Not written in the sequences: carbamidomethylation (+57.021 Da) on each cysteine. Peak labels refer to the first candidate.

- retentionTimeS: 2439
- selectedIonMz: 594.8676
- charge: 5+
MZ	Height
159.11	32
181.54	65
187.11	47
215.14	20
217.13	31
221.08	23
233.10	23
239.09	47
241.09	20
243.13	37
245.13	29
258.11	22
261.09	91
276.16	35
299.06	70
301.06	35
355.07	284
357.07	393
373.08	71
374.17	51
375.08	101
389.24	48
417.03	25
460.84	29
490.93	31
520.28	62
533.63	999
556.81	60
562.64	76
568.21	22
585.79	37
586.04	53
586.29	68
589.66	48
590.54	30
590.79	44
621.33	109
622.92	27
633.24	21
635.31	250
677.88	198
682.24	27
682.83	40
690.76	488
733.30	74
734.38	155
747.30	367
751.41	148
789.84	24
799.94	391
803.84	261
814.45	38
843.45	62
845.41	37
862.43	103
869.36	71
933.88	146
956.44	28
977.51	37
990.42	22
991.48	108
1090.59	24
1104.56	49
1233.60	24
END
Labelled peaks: y2 276.16 | y3 389.24 | y4 520.28 | y5 635.31 | y6 734.38 | y7 862.43 | y8 991.48 | y9 1104.56 | y10 1233.60 | y11++ 682.83 | b11++ 633.24 | b12++ 690.76 | b12+++ 460.84 | b13++ 747.30 | b14++ 803.84 | b15++ 869.36 | b16++ 933.88 | b16+++ 622.92 | b17++ 990.42 | y7-NH3 845.41 | b12-NH3++ 682.24 | LME internal 374.17
Candidate: NMAHNAEHEACDLLMEIEQVDMLEK [very strong]
Explained intensity: 37%
Backbone bonds with an ion: 13 of 24
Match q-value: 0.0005
Organism: Homo sapiens
Termini: one end was not made by the enzyme

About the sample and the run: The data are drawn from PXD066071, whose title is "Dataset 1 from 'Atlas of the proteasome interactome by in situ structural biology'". The sample originates from Homo sapiens. Recorded for this sample: treatment: in situ SDA crosslinking with UV; fraction: SEC fraction 5. The protease used was trypsin. Data were collected on Orbitrap Eclipse.